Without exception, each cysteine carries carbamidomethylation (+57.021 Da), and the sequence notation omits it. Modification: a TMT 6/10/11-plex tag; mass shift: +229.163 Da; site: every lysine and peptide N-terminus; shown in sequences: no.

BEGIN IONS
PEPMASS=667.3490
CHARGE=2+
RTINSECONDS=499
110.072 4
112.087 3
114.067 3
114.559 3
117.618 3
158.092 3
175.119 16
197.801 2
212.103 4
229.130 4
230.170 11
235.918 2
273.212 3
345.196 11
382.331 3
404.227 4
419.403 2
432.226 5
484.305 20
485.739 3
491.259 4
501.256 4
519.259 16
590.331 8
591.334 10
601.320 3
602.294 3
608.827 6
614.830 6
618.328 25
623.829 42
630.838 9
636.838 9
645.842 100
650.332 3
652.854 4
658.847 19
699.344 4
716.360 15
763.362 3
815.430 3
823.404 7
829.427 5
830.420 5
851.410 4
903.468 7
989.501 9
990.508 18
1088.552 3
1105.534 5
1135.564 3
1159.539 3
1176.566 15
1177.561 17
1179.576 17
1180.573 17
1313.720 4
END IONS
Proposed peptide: DSSVPNTGTAR [very high]
PTMs: only the fixed ones | Calculated mass: 1332.6836 Da | Explained intensity: 32% | Bond coverage: 8 of 10 | From protein: Complement C5 (C5, P01031) | Organism: Homo sapiens | Neutral mass: 1332.683 Da
Matched peaks: {"175.119": "y1", "404.227": "y4", "716.360": "y7", "815.430": "y8", "989.501": "y10", "345.196": "b1", "432.226": "b2", "519.259": "b3", "618.328": "b4", "829.427": "b6", "1088.552": "b9", "158.092": "y1-NH3", "229.130": "y2-NH3", "602.294": "y6-NH3", "699.344": "y7-NH3", "501.256": "b3-H2O", "491.259": "a3", "590.331": "a4", "658.847": "p-NH3++", "112.087": "imm. R-NH3", "230.170": "cleaved tag"}

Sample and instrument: The sample comes from Homo sapiens. Experimental condition: material: vitreous humor. Digestion: trypsin. Instrument: Orbitrap Exploris 480; fragmentation: HCD.